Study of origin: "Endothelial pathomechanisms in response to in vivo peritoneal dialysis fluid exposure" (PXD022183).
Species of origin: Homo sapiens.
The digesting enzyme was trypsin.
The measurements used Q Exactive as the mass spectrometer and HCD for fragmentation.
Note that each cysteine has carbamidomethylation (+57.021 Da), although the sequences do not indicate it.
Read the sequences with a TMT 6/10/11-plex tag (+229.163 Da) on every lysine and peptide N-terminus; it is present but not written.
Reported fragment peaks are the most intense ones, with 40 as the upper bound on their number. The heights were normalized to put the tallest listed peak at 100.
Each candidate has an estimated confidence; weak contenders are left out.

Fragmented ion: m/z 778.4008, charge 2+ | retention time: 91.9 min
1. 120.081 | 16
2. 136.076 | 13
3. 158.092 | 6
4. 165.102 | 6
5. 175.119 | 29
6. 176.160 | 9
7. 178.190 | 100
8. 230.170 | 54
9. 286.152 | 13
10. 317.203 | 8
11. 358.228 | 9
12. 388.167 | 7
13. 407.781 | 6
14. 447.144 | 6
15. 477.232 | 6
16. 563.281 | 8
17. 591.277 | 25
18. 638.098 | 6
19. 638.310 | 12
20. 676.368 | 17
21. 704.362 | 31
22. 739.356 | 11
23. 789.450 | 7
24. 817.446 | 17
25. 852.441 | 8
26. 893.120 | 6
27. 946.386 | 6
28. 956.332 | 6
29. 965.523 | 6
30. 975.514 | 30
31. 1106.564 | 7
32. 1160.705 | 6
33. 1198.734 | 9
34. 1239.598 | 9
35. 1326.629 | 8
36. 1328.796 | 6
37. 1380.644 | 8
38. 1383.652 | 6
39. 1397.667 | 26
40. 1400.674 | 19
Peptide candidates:
  SCNLITGMFQR - 99%
Mods: only the fixed ones
Mass error: +1.3 ppm
Explained intensity: 56%
Bond coverage: 9 of 10
Taxon: Homo sapiens
Observed mass: 1554.787 Da
Order not fixed by the main ion series: F9-Q10
Peaks accounted for:
* 175.119 = y1
* 638.310 = y5
* 739.356 = y6
* 852.441 = y7
* 965.523 = y8
* 1239.598 = y10
* 317.203 = b1
* 477.232 = b2
* 591.277 = b3
* 704.362 = b4
* 817.446 = b5
* 975.514 = b7
* 1106.564 = b8
* 158.092 = y1-NH3
* 286.152 = y2-NH3
* 563.281 = a3
* 676.368 = a4
* 789.450 = a5
* 388.167 = CNL internal
* 120.081 = immonium F
* 230.170 = whole tag